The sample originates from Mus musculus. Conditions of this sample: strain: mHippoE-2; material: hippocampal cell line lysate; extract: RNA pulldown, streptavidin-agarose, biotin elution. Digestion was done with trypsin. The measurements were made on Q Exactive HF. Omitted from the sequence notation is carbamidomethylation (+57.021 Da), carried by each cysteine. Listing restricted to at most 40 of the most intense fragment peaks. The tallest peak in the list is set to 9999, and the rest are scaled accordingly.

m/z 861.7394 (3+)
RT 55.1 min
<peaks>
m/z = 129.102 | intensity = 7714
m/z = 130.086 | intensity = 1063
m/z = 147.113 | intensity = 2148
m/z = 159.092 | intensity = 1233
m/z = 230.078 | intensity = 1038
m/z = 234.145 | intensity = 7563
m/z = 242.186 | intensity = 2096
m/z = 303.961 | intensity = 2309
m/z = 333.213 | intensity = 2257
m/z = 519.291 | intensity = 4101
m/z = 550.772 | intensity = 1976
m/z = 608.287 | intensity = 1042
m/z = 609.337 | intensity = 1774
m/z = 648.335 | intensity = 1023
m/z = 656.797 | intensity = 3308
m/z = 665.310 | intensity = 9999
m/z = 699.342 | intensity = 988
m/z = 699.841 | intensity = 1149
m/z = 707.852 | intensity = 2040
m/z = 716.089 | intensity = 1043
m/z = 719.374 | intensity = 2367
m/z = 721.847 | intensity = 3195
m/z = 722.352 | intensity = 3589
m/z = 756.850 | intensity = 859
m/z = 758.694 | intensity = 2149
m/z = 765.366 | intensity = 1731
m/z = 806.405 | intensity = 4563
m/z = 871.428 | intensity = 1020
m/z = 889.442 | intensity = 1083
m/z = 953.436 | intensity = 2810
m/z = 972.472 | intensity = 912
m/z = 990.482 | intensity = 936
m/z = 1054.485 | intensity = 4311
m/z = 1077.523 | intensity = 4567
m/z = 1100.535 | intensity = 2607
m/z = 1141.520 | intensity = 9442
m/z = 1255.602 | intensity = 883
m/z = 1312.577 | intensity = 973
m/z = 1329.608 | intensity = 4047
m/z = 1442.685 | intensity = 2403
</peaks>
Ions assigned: 147.113: y1+; 234.145: y2+; 333.213: y3+; 519.291: y4+; 648.335: y5+; 719.374: y6+; 806.405: y7+; 953.436: y8+; 1054.485: y9+; 1141.520: y10+; 242.186: b2+; 609.337: b5+; 871.428: b7+; 972.472: b8+; 1100.535: b9+; 550.772: b9++; 608.287: b10++; 1329.608: b11+; 665.310: b11++; 1442.685: b12+; 721.847: b12++; 765.366: b13++; 129.102: y1-H2O+; 130.086: y1-NH3+; 889.442: y8-CH4SO+; 990.482: y9-CH4SO+; 1077.523: y10-CH4SO+; 1312.577: b11-NH3+; 656.797: b11-NH3++; 756.850: b13-NH3++; 230.078: int N(+0.98)N; 159.092: immonium W; 722.352: b12++ isotope
Top candidate: IKETHFDTQN(+0.98)NISTM(+15.99)SAEWVSK
Posterior probability: 65%
Competing matches: IKETHFDTQNN(+0.98)ISTM(+15.99)SAEWVSK, probability 35%
Positional isomers that this scan does not fully resolve.
Protein match: ATP-dependent DNA/RNA helicase DHX36 (Dhx36, Q8VHK9)
Protein positions: 565-586
Species: Mus musculus